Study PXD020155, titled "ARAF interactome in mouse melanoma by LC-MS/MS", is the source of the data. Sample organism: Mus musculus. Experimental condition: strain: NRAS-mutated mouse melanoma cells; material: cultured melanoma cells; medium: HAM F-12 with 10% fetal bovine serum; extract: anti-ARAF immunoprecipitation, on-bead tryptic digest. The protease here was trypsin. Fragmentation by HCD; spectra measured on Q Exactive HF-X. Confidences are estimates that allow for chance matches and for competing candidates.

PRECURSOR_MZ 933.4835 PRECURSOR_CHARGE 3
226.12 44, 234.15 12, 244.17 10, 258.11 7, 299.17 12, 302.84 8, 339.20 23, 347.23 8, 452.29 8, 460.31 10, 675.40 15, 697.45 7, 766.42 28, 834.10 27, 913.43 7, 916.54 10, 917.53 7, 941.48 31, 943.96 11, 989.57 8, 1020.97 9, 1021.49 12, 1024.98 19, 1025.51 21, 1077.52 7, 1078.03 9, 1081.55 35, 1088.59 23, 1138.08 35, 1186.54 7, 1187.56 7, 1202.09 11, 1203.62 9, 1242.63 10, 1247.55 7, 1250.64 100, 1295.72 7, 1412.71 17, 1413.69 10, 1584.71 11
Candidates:
- GQIPQILYYRSEFDGDLQSQLLSK [99%]
Molecular formula: C126H196N32O40 | Calculated mass: 2797.4287 Da | Error: +0.0 ppm | Bond coverage: 12 of 23 | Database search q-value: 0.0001 | From protein: E3 ubiquitin-protein ligase MYCBP2 (Mycbp2, Q7TPH6) | Organism: Mus musculus | Order not shown by the fragments: G1-I3, Y8-F13, G15-D16, L17-Q18, S19-Q20, S23-K24
Peak annotations: 1250.64: y21++ | 226.12: int(PQ) | 1081.55: y18++ | 1138.08: y19++ | 834.10: y21+++ | 339.20: int(QIP) | 1088.59: y10 | 1024.98: y17++ | 675.40: y6 | 299.17: b3 | 234.15: y2 | 1202.09: y20++ | 916.54: y8 | 460.31: y4 | 1203.62: y11 | 452.29: int(IPQI) | 347.23: y3